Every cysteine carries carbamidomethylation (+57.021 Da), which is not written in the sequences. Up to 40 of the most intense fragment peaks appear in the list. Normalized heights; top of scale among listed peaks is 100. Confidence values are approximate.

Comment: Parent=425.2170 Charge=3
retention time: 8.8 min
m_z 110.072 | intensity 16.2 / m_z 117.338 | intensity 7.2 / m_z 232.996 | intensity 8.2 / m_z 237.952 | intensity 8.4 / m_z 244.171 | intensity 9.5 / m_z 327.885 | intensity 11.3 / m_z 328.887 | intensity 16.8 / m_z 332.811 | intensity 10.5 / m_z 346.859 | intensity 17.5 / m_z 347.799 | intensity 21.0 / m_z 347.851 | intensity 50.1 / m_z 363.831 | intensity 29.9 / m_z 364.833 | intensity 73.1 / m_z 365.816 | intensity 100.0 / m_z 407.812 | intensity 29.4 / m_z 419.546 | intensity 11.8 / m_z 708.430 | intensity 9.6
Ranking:
1. (pyro)-QIVCISEEISL (prob. 60%)
Measured neutral mass: 1272.629 Da
Fragment ions: {"419.546": "parent-NH3+++"}

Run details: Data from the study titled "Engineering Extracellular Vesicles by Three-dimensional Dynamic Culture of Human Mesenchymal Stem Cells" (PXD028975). Material from Homo sapiens was analysed. Recorded for this sample: strain: primary bone marrow mesenchymal stem cells; material: extracellular vesicles from conditioned medium; treatment: 3D dynamic aggregate culture; medium: alpha-MEM with 10% EV-depleted fetal bovine serum; extract: PEG precipitation, S-trap digest, high pH reversed-phase fractionation. Protease: trypsin. The data come from Q Exactive HF.